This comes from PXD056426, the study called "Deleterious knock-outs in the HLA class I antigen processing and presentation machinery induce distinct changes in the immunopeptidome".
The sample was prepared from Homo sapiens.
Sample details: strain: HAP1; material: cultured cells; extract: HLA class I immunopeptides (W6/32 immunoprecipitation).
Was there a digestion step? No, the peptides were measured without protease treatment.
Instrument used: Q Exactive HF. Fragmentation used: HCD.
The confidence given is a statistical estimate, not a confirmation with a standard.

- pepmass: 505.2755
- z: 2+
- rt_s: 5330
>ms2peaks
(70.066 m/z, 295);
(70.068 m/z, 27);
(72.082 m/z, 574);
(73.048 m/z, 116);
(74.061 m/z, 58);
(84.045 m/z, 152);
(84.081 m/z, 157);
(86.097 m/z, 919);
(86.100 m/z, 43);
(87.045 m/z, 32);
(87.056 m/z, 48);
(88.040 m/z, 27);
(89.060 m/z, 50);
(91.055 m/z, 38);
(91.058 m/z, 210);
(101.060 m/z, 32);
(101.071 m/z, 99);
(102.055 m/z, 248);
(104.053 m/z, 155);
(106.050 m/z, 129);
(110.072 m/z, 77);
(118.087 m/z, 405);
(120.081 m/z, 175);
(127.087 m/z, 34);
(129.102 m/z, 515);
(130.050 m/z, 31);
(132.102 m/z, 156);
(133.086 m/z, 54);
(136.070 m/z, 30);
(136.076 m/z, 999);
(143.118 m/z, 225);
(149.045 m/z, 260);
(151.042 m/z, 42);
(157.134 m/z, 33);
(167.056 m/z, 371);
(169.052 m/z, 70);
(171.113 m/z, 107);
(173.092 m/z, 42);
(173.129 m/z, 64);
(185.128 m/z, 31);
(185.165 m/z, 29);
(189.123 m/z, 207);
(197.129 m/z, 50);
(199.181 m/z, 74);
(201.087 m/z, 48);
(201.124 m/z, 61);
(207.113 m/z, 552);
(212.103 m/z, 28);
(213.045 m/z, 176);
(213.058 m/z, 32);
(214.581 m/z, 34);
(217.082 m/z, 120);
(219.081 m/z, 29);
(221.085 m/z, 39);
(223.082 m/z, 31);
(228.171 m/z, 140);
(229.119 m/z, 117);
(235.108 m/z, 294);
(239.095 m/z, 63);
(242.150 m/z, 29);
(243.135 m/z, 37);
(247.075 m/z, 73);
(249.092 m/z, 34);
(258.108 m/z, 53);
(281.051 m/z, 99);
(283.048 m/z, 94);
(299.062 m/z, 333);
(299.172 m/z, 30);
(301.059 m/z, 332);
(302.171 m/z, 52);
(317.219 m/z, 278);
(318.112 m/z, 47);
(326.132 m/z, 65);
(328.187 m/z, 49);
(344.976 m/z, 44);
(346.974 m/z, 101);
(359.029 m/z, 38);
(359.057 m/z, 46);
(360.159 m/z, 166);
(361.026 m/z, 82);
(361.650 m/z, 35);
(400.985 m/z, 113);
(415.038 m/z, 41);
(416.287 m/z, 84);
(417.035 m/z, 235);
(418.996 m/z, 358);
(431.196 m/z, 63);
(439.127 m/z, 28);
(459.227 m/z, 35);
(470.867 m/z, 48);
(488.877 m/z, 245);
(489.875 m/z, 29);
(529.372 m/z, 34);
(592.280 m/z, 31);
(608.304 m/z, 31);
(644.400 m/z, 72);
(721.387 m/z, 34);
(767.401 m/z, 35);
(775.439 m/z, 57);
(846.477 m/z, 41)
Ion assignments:
72.082,immonium V
84.081,immonium K-NH3
86.097,immonium L/I
88.040,immonium D
104.053,immonium M
132.102,y1
136.076,immonium Y
171.113,y2-H2O
189.123,y2
207.113,a2
235.108,b2
317.219,y3
318.112,internal-AMD
328.187,internal-DIV
360.159,internal-MDI
416.287,y4
431.196,internal-AMDI
459.227,internal-MDIV
529.372,y5
644.400,y6
775.439,y7
846.477,y8
Candidate: YAMDIVKGL
Chance of being right: 99%
Alternative assignments: none
Mods: none
Molecular formula: C46H76N10O13S
Precursor error: +5.0 ppm
Bonds covered: 8 of 8
Source protein: Stalled ribosome sensor GCN1 (GCN1, Q92616)
Residues: 295-303
Species: Homo sapiens
Precursor neutral mass: 1008.536 Da
Stretches of unproven order: none